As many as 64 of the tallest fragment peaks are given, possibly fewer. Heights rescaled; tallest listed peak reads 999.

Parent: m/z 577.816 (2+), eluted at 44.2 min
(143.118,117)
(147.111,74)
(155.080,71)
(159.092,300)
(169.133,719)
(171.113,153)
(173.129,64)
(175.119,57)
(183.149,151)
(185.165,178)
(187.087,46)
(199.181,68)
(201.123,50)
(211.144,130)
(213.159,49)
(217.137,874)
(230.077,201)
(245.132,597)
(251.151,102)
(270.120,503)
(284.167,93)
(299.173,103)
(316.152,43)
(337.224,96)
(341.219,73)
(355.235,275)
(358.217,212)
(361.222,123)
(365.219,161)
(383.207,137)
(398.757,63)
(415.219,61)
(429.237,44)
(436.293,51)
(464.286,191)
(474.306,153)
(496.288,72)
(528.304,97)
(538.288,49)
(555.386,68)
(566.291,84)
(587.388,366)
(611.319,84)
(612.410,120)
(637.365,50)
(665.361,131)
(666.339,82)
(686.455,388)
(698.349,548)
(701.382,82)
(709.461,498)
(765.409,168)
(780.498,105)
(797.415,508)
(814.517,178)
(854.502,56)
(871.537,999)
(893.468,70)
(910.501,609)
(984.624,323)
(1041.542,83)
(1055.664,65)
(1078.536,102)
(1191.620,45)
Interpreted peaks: 270.120 is y2 +HN | 383.207 is y3 +L | 496.288 is y4 +I | 611.319 is y5 +D | 698.349 is y6 +S | 797.415 is y7 +V | 910.501 is y8 +L | 1041.542 is y9 +M | 245.132 is b2 +LM | 358.217 is b3 +L | 893.468 is y8-NH3 | 217.137 is a2 | 316.152 is int(SDI) | 415.219 is int(LVSD) | 429.237 is int(SDIL)
Candidate sequences: {"LMLVSDILHN": "99%"}
Mods: none | Elemental formula: C51H87N13O15S | Calculated mass: 1153.6165 Da | Cleavages seen: 8 of 9 | Precursor neutral mass: 1153.617 Da | Order taken from the database: H9-N10

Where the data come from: Sampled organism(s): Arabidopsis thaliana. The sample: material: cell suspension culture; extract: GSrhino affinity purification, on-bead digest. For digestion, trypsin was used. MS instrument: Q Exactive.